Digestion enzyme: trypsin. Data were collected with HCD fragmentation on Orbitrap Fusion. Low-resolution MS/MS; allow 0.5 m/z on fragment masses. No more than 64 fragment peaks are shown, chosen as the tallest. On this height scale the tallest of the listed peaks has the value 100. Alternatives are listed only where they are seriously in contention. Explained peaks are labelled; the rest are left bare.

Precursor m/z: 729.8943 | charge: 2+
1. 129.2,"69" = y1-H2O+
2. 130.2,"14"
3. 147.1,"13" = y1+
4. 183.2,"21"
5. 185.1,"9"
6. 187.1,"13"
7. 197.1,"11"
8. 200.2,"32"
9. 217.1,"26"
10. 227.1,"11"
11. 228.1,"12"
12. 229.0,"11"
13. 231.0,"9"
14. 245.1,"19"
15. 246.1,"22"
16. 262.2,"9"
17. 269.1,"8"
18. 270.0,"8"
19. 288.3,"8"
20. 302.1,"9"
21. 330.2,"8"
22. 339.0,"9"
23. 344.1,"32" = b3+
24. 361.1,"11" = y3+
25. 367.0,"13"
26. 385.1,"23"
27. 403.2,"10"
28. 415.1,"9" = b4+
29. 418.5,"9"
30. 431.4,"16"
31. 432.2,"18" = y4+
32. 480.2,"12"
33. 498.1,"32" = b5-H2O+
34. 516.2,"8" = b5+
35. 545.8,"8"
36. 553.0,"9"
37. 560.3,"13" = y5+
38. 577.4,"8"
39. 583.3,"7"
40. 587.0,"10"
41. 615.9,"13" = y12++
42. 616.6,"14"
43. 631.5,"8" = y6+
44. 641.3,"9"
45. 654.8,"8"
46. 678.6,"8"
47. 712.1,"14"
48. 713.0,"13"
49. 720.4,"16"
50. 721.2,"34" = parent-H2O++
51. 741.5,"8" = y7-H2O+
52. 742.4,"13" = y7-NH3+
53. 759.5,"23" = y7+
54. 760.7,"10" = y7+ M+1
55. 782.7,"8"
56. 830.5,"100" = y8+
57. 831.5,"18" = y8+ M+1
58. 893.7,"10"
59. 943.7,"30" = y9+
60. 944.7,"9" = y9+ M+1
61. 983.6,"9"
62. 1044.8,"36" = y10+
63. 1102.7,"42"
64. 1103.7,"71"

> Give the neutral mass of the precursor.
The expression (m/z − 1.00728) × 2 evaluates to 1457.774 Da.

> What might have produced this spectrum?
LDDATIAQAQATLK (confident)

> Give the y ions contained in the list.
y1, y3, y4, y5, y6, y7, y8, y9, y10 and y12.

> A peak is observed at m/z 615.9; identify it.
m/z 615.9 is labelled y12++, which refers to the last 12 residues (DATIAQAQATLK), charge 2+.